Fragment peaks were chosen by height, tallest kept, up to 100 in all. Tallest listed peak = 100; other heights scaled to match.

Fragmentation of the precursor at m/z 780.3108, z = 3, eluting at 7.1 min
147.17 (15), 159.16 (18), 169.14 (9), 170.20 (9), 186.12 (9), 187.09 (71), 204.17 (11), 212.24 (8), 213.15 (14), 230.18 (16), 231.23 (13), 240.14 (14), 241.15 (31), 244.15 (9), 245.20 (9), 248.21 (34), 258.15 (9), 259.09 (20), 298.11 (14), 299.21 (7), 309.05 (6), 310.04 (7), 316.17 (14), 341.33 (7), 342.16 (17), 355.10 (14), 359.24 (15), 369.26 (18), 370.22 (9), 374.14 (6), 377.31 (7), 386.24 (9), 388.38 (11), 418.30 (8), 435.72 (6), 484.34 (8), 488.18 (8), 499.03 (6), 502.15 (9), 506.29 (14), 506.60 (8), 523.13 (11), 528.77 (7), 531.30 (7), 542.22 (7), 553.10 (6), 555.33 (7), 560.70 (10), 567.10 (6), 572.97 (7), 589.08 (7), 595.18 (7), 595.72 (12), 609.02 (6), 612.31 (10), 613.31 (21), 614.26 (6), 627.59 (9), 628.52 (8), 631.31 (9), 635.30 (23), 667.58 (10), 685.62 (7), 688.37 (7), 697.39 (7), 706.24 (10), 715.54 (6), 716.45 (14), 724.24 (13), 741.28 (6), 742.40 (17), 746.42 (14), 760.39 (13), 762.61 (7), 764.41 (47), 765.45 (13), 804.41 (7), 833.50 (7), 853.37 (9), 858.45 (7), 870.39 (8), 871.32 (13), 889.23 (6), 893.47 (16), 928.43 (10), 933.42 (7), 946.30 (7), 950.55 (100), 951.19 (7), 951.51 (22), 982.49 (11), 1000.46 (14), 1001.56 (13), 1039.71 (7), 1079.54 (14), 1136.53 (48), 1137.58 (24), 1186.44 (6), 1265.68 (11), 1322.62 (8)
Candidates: {"QEEKDEEEGEGEGEEEEETK": "confident, 99%"}
Theoretical neutral mass: 2337.9092 Da; Error: +0.6 ppm; Matched intensity: 44%; Bond coverage: 13 of 19; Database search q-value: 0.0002; Protein's organism: Apis mellifera; Precursor neutral mass: 2337.911 Da; Residues whose order the peaks leave open: Q1-E2, E3-E8
Peak annotations:
147.17  y1 +K
248.21  y2 +T
377.31  y3 +E
506.29  y4 +E
635.30  y5 +E
764.41  y6 +E
893.47  y7 +E
950.55  y8 +G
1079.54  y9 +E
1136.53  y10 +G
1265.68  y11 +E
1322.62  y12 +G
258.15  b2 +QE
746.42  y6-H2O
933.42  y8-NH3
240.14  b2-H2O
241.15  b2-NH3
369.26  b3-H2O
612.31  b5-H2O
613.31  b5-NH3
741.28  b6-H2O
742.40  b6-NH3
870.39  b7-H2O
1000.46  b8-NH3
230.18  a2 or y2-H2O
359.24  a3 or y3-H2O
614.26  b5-NH3 iso1
765.45  y6 iso1
1137.58  y10 iso1

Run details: The sample was sourced from Apis mellifera. Experimental condition: material: hemocytes; extract: cell-surface tryptic shaving peptides. Peptides were generated by digestion with trypsin. Acquired on Orbitrap Exploris 240 with HCD. The fragment scans are low resolution (about ±0.5 m/z).